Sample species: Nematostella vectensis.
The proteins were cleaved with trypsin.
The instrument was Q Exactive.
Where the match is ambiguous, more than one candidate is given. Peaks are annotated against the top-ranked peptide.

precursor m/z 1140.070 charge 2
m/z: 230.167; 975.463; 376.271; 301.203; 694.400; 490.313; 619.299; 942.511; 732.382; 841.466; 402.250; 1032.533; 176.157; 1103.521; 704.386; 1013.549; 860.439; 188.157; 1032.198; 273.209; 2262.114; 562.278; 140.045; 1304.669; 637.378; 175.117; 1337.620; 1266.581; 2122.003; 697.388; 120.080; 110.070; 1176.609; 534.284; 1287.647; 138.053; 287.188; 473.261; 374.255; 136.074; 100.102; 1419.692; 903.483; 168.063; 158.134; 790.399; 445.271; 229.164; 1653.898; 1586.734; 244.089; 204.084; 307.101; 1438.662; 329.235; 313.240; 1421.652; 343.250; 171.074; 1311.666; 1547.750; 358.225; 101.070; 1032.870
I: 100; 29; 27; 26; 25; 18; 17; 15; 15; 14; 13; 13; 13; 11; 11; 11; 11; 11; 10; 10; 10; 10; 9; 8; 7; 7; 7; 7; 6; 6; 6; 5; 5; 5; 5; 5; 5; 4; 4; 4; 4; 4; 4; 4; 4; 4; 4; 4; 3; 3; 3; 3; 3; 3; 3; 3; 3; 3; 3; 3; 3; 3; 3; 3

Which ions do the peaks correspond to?
376.271 (y1+ +K[TMT6plex]) | 490.313 (y2+ +N) | 637.378 (y3+ +F) | 694.400 (y4+ +G) | 841.466 (y5+ +F) | 942.511 (y6+ +T) | 1013.549 (y7+ +A) | 1176.609 (y8+ +Y) | 1304.669 (y9+ +Q) | 1419.692 (y10+ +D) | 1547.750 (y11+ +Q) | 301.203 (b1+ +[TMT6plex]-A) | 402.250 (b2+ +T) | 562.278 (b3+ +C[Carbamidomethyl]) | 619.299 (b4+ +G) | 732.382 (b5+ +L) | 860.439 (b6+ +Q) | 975.463 (b7+ +D) | 1103.521 (b8+ +Q) | 1266.581 (b9+ +Y) | 1337.620 (b10+ +A) | 1438.662 (b11+ +T) | 1287.647 (y9-NH3+) | 273.209 (a1+) | 374.255 (a2+) | 534.284 (a3+) | 704.386 (a5+) | 244.089 (int. QD) | 101.070 (Q immonium) | 120.080 (F immonium) | 136.074 (Y immonium) | 230.167 (whole tag)

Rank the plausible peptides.
[TMT6plex]-ATC[Carbamidomethyl]GLQDQYATFGFNK[TMT6plex]
Probability correct: 99%
Next best: n/a

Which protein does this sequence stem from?
C2 domain-containing protein (NEMVEDRAFT_v1g86315, A7RLZ1), residues 1580 to 1595.

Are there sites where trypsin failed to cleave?
There are none.

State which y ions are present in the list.
y1, y2, y3, y4, y5, y6, y7, y8, y9, y10 and y11.